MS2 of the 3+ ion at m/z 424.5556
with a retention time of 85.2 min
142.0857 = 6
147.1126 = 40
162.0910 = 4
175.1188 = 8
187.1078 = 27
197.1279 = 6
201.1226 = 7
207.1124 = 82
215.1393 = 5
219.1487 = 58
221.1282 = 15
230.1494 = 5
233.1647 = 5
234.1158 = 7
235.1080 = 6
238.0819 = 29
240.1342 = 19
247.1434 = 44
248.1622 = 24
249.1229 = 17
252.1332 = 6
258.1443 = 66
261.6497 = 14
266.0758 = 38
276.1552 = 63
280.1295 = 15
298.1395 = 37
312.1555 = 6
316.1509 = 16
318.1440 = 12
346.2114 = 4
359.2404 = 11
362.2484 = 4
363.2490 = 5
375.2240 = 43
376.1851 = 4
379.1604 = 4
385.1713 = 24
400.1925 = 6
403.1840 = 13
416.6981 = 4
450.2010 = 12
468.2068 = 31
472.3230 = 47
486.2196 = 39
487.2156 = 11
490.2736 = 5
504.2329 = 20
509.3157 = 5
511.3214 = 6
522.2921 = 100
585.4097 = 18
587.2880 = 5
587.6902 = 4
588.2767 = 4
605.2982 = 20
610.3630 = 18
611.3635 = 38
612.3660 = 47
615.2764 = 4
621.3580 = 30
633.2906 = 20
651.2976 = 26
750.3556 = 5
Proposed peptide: EK(+58.01)STFVFVEK 75%; none of these 25%
Peak assignments:
ion	m/z
y1	147.1126
internal-FV-CO	219.1487
internal-TF-CO	221.1282
internal-FV	247.1434
internal-TF	249.1229
y2-H2O	258.1443
y4 2+	261.6497
y2	276.1552
b2-H2O	298.1395
b2	316.1509
internal-VFV	346.2114
y3	375.2240
internal-FVE	376.1851
b3-H2O	385.1713
b3	403.1840
b4-H2O	486.2196
b4	504.2329
y4	522.2921
y5	621.3580
b5-H2O	633.2906
b5	651.2976

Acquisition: Sample details: organism: Bdellovibrio bacteriovorus; material: cells; extract: whole cell extract; method: Q Exactive, HCD, 120 min gradient. Proteins were digested with trypsin. Fragmentation: HCD.